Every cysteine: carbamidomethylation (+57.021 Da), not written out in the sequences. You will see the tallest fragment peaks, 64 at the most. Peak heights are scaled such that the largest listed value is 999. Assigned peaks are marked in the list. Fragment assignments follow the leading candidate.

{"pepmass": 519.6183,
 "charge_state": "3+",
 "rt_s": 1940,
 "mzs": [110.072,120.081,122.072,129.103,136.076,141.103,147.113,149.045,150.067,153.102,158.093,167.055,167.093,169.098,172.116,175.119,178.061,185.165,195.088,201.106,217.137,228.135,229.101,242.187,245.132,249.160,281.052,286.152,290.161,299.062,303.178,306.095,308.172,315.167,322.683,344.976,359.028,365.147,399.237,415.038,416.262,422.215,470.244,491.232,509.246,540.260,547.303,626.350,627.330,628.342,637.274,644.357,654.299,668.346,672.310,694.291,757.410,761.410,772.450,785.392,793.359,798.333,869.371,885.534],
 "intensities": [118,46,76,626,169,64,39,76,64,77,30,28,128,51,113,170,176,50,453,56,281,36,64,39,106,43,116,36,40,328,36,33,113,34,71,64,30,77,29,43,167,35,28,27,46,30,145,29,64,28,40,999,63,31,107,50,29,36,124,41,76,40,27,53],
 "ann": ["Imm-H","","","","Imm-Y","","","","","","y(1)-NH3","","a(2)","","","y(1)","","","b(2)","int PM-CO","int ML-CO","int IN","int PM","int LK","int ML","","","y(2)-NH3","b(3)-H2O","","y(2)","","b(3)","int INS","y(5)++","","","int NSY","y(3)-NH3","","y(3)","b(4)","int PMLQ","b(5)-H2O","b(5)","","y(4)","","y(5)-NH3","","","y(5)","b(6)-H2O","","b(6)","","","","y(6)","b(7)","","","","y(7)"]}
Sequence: GHINSYLKPMLQR - firm
Chemical formula: C69H113N21O18S
Theoretical neutral mass: 1555.8293 Da
Precursor mass error: +2.4 ppm
Explained intensity: 61%
Bonds covered: 11 of 12

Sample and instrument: Sample from Homo sapiens. For these spectra the fragmentation method was HCD.